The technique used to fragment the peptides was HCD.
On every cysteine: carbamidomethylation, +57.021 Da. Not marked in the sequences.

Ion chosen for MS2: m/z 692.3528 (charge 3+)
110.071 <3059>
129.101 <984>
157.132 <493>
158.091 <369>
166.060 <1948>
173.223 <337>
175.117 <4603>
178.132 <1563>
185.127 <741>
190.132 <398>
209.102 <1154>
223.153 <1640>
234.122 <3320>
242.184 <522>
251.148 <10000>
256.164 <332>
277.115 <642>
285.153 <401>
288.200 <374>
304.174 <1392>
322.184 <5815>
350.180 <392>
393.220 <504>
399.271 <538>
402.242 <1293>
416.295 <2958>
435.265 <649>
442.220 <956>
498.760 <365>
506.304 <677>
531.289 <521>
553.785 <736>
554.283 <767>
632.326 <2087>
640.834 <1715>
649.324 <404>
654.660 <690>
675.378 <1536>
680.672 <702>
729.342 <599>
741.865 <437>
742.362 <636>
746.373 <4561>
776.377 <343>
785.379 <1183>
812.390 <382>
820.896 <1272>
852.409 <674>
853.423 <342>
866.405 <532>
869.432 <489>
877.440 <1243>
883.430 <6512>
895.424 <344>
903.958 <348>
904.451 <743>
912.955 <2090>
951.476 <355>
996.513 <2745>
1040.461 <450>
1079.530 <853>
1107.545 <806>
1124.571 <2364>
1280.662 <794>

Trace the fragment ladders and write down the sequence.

The 3+ precursor at m/z 692.3528 corresponds to a neutral mass of 2074.037 Da.

y ladder, read from the C-terminal end, beginning with water plus a proton (19.018):
y1 175.117: +156.099 = R
y2 288.200: +113.083 = L/I
y3 402.242: +114.042 = N
y4 531.289: +129.047 = E
y5 632.326: +101.037 = T
y6 746.373: +114.047 = N
y7 883.430: +137.057 = H
y8 996.513: +113.083 = L/I
y9 1124.571: +128.058 = Q
y ion 1280.662: +156.091 = possibly R, or G + V (order not shown)
The whole peptide (MH+) lies 794.38 above the last y ion, matching residues left unassigned

Reading the b ions from the N-terminus, with a proton (1.007) as the start:
b2 251.148: +250.141 = possibly H + L/I (order not shown)
b3 322.184: +71.036 = A
b4 435.265: +113.081 = L/I
b5 506.304: +71.039 = A
b ion 852.409: +346.105 = possibly C(+57.02) + W (order not shown)
b ion 951.476: +99.067 = V
b ion 1079.530: +128.054 = Q

b 506.304 plus y 1280.662 differs from the neutral mass plus two protons by 289.09 = possibly C(+57.02) + E (order not shown)
b 852.409 plus y 1280.662 differs from the neutral mass plus two protons by 57.02 = G

Combined: [gap 250.141]ALA[gap 289.09]GVQLHNTENLR. These steps give only the mass of each gap. L is written for L/I.

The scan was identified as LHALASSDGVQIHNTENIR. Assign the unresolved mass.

LH weighs 250.143, for the gap of 250.141.
SSD weighs 289.091, for the gap of 289.09.
The whole peptide comes to 2074.056 Da, against 2074.037 measured.

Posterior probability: 99%
Peak identities: 110.071 imm(H); 157.132 int AL-CO; 158.091 y1-NH3; 175.117 y1; 185.127 int AL; 209.102 int HA; 223.153 a2; 251.148 b2; 256.164 int ALA; 285.153 int GVQ; 288.200 y2; 304.174 b3-H2O; 322.184 b3; 393.220 int HALA; 402.242 y3; 435.265 b4; 442.220 y7++; 498.760 y8++; 506.304 b5; 531.289 y4; 553.785 y9-H2O++; 554.283 y9-H2O++ isotope; 632.326 y5; 640.834 y11++; 654.660 y18+++; 729.342 y6-NH3; 741.865 y13++; 742.362 y13++ isotope; 746.373 y6; 776.377 y14-H2O++; 785.379 y14++; 812.390 y15-NH3++; 820.896 y15++; 852.409 b9; 866.405 y7-NH3; 877.440 y16++; 883.430 y7; 903.958 y17-H2O++; 904.451 y17-NH3++; 912.955 y17++; 951.476 b10; 996.513 y8; 1079.530 b11; 1107.545 y9-NH3; 1124.571 y9; 1280.662 y11